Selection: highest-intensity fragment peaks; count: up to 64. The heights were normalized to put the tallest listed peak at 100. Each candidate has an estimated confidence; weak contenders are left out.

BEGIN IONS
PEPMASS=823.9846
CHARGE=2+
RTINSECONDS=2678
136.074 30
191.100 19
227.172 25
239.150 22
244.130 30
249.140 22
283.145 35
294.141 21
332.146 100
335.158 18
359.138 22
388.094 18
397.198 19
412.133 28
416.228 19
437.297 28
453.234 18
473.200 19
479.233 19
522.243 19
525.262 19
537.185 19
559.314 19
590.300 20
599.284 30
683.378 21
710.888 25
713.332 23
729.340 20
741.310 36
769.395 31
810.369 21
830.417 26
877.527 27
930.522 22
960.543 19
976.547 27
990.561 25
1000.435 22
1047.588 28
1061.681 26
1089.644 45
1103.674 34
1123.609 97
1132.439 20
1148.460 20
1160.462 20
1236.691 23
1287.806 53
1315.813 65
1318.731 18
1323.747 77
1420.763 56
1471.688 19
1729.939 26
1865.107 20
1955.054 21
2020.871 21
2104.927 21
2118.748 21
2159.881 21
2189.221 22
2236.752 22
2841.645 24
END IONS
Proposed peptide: ILPSIFYLRIVPSE 0.99
PTMs: none
Chemical formula: C80H127N17O20
Theoretical neutral mass: 1645.9443 Da
Precursor error: +6.3 ppm
Matched intensity: 35%
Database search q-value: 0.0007
Neutral mass: 1645.955 Da
Order not fixed by the main ion series: Y7-R9, I10-V11, P12-E14
Fragment assignments: 136.074 imm Y | 227.172 b2 | 332.146 y3 | 683.378 y6-NH3 | 710.888 y12++ | 976.547 y8 | 1103.674 b9 | 1123.609 y9 | 1236.691 y10 | 1287.806 a11 | 1315.813 b11 | 1323.747 y11 | 1420.763 y12

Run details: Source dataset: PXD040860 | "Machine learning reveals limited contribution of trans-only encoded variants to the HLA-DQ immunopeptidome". Sample source (organism): Homo sapiens. Note that the peptides were measured with no protease digestion. Spectra were acquired on TripleTOF 5600.